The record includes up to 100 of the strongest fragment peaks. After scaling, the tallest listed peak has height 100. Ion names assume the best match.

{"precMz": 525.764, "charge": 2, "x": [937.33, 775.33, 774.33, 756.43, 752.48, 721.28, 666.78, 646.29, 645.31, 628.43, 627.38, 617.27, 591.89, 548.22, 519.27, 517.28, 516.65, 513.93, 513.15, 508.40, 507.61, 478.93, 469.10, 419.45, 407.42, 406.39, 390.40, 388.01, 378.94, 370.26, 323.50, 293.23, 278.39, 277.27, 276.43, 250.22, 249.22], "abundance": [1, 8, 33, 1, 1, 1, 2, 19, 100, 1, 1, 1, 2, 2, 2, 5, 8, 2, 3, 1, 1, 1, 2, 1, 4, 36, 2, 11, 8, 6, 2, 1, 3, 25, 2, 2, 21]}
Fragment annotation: 276.43: y2+, 390.40: y3+, 548.22: y5+, 645.31: y6+, 774.33: y7+, 277.27: b2+, 406.39: b3+, 378.94: y7-H2O++, 249.22: a2+, 388.01: y7++ or b3-H2O+, 407.42: b3+ M+1, 646.29: y6+ M+1
Shortlist:
1. LYEPGTNTR: 99%
Mods: none | Calculated monoisotopic mass: 1049.5142 Da | Backbone bonds with an ion: 5 of 8 | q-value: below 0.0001 | From protein: Proteasome subunit alpha type (BEMITA_LOCUS6044, A0A9P0A6Y7) | Residues: 58-66 | Taxon: Bemisia tabaci | Observed mass: 1049.513 Da

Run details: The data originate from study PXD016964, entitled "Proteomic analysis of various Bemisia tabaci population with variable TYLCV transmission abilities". Biological source: Bemisia tabaci. Recorded for this sample: material: whole adult insects; medium: cotton seedlings. Protein cleavage by trypsin. Mass spectrometer: LTQ Orbitrap Velos. Low-resolution MS/MS; allow 0.5 m/z on fragment masses.